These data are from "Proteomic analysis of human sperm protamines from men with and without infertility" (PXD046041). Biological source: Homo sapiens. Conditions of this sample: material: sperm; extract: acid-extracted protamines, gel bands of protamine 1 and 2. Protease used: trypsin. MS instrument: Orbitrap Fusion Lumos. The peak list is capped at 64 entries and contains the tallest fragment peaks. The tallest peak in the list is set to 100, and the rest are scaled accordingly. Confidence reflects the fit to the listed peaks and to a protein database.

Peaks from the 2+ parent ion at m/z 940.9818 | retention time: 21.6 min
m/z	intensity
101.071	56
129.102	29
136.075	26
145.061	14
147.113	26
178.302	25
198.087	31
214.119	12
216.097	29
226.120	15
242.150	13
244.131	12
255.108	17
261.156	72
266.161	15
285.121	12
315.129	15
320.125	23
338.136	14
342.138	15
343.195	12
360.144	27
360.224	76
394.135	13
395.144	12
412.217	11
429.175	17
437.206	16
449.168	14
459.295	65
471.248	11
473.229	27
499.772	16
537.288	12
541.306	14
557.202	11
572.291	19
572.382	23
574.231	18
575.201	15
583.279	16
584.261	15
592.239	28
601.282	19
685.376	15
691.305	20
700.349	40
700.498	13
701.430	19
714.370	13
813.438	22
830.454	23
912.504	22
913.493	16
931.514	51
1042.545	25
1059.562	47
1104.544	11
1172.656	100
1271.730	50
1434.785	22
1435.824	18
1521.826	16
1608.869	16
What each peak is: 1172.656 y10, 360.224 y3, 261.156 y2, 459.295 y4, 101.071 Q immonium, 931.514 y8, 1271.730 y11, 1059.562 y9, 198.087 internal SQ-H2O, 216.097 internal SQ, 129.102 y1-H2O, 592.239 b6-H2O, 473.229 internal TEEL, 360.144 internal TEE, 147.113 y1, 136.075 Y immonium, 1042.545 y9-NH3, 320.125 internal SSY-H2O, 572.382 y5, 830.454 y7, 813.438 y7-NH3, 1434.785 y12, 691.305 b7-H2O, 701.430 y6, 255.108 b3-H2O, 429.175 b5-H2O, 1521.826 y13, 437.206 internal SSYV, 1608.869 y14, 913.493 y8-H2O, 342.138 b4-H2O, 338.136 internal SSY, 145.061 b2, 242.150 internal LQ, 214.119 internal VN, 343.195 y3-NH3, 244.131 y2-NH3, 471.248 internal EELV
Likeliest peptide: GSQSSYVLQTEELVVNK
Chance of being right: 99%
Modifications: none
Formula: C81H133N21O30
Calculated mass: 1879.9527 Da
Precursor mass error: -2.0 ppm
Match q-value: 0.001
From protein: Semenogelin-2 (SEMG2, Q02383)
Position in protein: 189-205